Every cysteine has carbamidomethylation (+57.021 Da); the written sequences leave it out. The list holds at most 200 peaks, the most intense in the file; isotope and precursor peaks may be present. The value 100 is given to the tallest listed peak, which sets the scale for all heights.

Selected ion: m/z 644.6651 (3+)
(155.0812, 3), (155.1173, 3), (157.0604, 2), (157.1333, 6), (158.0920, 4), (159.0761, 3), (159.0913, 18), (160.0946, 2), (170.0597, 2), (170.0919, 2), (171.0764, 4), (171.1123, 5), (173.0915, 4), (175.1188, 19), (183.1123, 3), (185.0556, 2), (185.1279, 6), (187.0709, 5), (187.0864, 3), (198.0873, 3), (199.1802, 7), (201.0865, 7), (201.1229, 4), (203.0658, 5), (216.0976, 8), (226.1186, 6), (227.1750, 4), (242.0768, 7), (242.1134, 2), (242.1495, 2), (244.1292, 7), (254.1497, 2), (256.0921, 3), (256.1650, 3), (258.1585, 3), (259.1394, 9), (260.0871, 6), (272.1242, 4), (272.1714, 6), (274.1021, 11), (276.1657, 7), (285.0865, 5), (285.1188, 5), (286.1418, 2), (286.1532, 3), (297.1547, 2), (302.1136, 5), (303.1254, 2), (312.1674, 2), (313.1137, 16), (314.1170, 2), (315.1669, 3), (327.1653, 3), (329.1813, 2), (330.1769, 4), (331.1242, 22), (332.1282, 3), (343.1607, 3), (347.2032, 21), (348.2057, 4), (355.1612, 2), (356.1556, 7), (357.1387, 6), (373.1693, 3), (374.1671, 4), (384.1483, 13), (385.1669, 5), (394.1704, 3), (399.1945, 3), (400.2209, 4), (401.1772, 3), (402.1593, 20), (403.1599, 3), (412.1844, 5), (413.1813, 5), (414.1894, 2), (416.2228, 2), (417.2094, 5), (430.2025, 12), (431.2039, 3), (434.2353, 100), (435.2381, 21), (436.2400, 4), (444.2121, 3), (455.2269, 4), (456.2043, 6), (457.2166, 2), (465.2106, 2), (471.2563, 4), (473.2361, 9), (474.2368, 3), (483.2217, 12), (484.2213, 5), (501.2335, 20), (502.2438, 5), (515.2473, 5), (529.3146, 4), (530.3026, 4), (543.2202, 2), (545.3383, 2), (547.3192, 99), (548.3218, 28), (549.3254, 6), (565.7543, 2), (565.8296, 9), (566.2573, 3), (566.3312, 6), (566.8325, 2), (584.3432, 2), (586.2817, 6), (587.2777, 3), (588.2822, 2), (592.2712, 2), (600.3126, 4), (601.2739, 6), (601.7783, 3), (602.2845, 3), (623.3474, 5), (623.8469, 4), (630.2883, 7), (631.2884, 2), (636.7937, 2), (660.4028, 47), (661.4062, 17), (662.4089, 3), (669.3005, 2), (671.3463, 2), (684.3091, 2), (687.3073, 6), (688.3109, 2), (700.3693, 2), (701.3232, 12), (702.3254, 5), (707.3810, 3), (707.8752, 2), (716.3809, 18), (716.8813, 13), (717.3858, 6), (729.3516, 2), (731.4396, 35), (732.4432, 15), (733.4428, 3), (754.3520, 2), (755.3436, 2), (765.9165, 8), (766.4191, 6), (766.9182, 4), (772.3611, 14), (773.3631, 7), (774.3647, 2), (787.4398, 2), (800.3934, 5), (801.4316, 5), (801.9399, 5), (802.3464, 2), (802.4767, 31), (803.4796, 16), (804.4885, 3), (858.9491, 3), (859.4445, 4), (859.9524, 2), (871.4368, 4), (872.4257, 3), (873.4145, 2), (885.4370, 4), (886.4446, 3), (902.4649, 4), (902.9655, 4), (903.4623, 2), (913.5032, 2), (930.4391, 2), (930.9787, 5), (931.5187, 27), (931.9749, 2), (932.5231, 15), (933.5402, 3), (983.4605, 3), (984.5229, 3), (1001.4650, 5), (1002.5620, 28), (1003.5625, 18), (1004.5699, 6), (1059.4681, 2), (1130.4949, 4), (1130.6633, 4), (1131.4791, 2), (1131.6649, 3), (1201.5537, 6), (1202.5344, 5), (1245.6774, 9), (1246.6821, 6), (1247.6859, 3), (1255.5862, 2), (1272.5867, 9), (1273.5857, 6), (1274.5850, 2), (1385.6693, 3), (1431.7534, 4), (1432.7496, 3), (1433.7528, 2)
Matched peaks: 434.2353 [y4] | 547.3192 [y5] | 660.4028 [y6] | 731.4396 [y7] | 802.4767 [y8] | 1002.5620 [y10] | 548.3218 [y5 M+1] | 931.5187 [y9] | 331.1242 [b4] | 347.2032 [y3] | 435.2381 [y4 M+1] | 501.2335 [b6] | 402.1593 [b5] | 175.1188 [y1] | 159.0913 [Imm-W] | 716.3809 [y13^2] | 1003.5625 [y10 M+1] | 661.4062 [y6 M+1] | 803.4796 [y8 M+1] | 313.1137 [b4-H2O] | 932.5231 [y9 M+1] | 732.4432 [y7 M+1] | 384.1483 [b5-H2O] | 716.8813 [y13^2 M+1] | 483.2217 [b6-H2O] | 274.1021 [int(SDA)] | 565.8296 [y11^2] | 259.1394 [y2-NH3] | 1245.6774 [y12] | 1272.5867 [b13] | 473.2361 [a6] | 216.0976 [b3] | 765.9165 [y14^2] | 201.0865 [int(AE)] | 244.1292 [int(DK)] | 199.1802 [int(LL-CO)] | 242.0768 [int(GSD-H2O)] | 276.1657 [y2] | 1246.6821 [y12 M+1] | 766.4191 [y14^2 M+1] | 157.1333 [int(AL-CO)] | 1273.5857 [b13 M+1] | 260.0871 [int(GSD)] | 601.2739 [b12^2] | 717.3858 [y13^2 M+2] | 1004.5699 [y10 M+2] | 185.1279 [int(AL)] | 566.3312 [y11^2 M+1] | 549.3254 [y5 M+2] | 687.3073 [b7] | 1201.5537 [b12] | 801.9399 [y15^2 M+1] | 1001.4650 [b10] | 203.0658 [int(SD)] | 302.1136 [int(WD)] | 801.4316 [y15^2] | 417.2094 [y4-NH3] | 187.0709 [int(DA)] | 484.2213 [b6-H2O M+1] | 930.9787 [y18^2] | 623.3474 [y12^2] | 171.1123 [int(AV)] | 859.4445 [y16^2 M+1] | 158.0920 [y1-NH3] | 766.9182 [y14^2 M+2] | 201.1229 [int(LS)] | 1130.6633 [y11] | 374.1671 [a5] | 400.2209 [int(KAEA)] | 272.1242 [int(AEA)] | 529.3146 [y5-H2O] | 227.1750 [int(LL)] | 348.2057 [y3 M+1] | 902.9655 [y17^2 M+1] | 330.1769 [y3-NH3] | 1431.7534 [y13] | 173.0915 [int(AT)] | 436.2400 [y4 M+2] | 623.8469 [y12^2 M+1] | 902.4649 [y17^2] | 198.0873 [b3-H2O] | 315.1669 [int(DKA)] | 601.7783 [b12^2 M+1] | 332.1282 [b4 M+1] | 804.4885 [y8 M+2] | 1432.7496 [y13 M+1] | 159.0761 [int(SA)] | 662.4089 [y6 M+2] | 343.1607 [int(AEAA)] | 1131.6649 [y11 M+1] | 602.2845 [b12^2 M+2] | 707.3810 [y13-H2O^2] | 256.1650 [int(AAL)] | 403.1599 [b5 M+1] | 733.4428 [y7 M+2] | 983.4605 [b10-H2O] | 1385.6693 [b14] | 373.1693 [int(SDAV)] | 155.0812 [int(AT-H2O)] | 1247.6859 [y12 M+2] | 258.1585 [y2-H2O] | 286.1532 [int(VW)] | 183.1123 [int(LS-H2O)] | 566.2573 [b11^2 M+1] | 474.2368 [a6 M+1] | 256.0921 [int(SDA-H2O)] | 858.9491 [y16^2] | 913.5032 [y9-H2O] | 636.7937 [b13^2] | 1274.5850 [b13 M+2] | 565.7543 [b11^2] | 185.0556 [int(SD-H2O)] | 416.2228 [y4-H2O] | 903.4623 [y17^2 M+2] | 329.1813 [int(KAE)] | 314.1170 [b4-H2O M+1] | 592.2712 [b12-H2O^2] | 160.0946 [Imm-W M+1] | 286.1418 [int(DAV)] | 669.3005 [b7-H2O] | 688.3109 [b7 M+1] | 930.4391 [b9] | 566.8325 [y11^2 M+2] | 1433.7528 [y13 M+2] | 859.9524 [y16^2 M+2]
Best match: AGSDAVWDKAEAALLSATR (confident, 99%)
Modifications: none
Matched intensity: 80%
Bonds covered: 18 of 18
Organism: Ruegeria pomeroyi
Observed mass: 1930.973 Da
Residues whose order the peaks leave open: none

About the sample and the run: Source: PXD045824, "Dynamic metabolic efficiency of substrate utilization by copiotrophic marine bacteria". The study's record names Alteromonas macleodii and Ruegeria pomeroyi DSS-3. Protein extracts, tryptic digest; trap and C18 Reprosil-Gold nanoLC column, 190 min formic acid/acetonitrile gradient; Orbitrap Fusion, orbitrap MS1 at 240000 resolution, data-dependent ion-trap MS/MS, label-free. Sample conditions: strain: DSS-3; material: cells; medium: acetate. Proteolytic enzyme: trypsin. The spectra were recorded on Orbitrap Fusion.